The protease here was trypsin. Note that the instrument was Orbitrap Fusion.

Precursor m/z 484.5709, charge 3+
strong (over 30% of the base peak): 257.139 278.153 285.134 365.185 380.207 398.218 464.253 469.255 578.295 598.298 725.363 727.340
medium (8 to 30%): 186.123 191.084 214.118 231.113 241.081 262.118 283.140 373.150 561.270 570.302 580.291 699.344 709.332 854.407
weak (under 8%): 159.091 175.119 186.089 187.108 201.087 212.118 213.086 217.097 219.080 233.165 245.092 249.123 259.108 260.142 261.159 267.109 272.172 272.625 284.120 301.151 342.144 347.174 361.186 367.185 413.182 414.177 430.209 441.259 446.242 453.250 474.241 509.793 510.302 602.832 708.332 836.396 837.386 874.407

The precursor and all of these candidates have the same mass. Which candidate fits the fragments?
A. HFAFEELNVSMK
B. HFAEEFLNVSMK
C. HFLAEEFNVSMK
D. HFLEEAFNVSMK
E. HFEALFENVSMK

Select C (HFLAEEFNVSMK). b and y ions matched in the spectrum: 6 for A, 6 for B, 12 for C, 9 for D and 9 for E.

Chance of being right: 99%
Explained peaks: b2+ 285.134, y3+ 365.185, b3-H2O+ 380.207, b4+ 469.255, y5+ 578.295, b3+ 398.218, b5+ 598.298, a2+ 257.139, b6+ 727.340, y4+ 464.253, y6+ 725.363, y2+ 278.153, internal-FN 262.118, y5-NH3+ 561.270, internal-NV 214.118, internal-NVS-H2O 283.140, internal-NV-CO 186.123, b6-H2O+ 709.332, b5-H2O+ 580.291, a5+ 570.302, y7+ 854.407, internal-SM-CO 191.084, a6+ 699.344, a4+ 441.259, internal-FL 261.159, internal-NVS 301.151, internal-VS 187.108, internal-FNV 361.186, y6-NH3+ 708.332, y7-NH3+ 837.386, y3-H2O+ 347.174, internal-FL-CO 233.165, b7+ 874.407, internal-AE 201.087, y4-H2O+ 446.242, y7-H2O+ 836.396, internal-SM 219.080, y2-H2O+ 260.142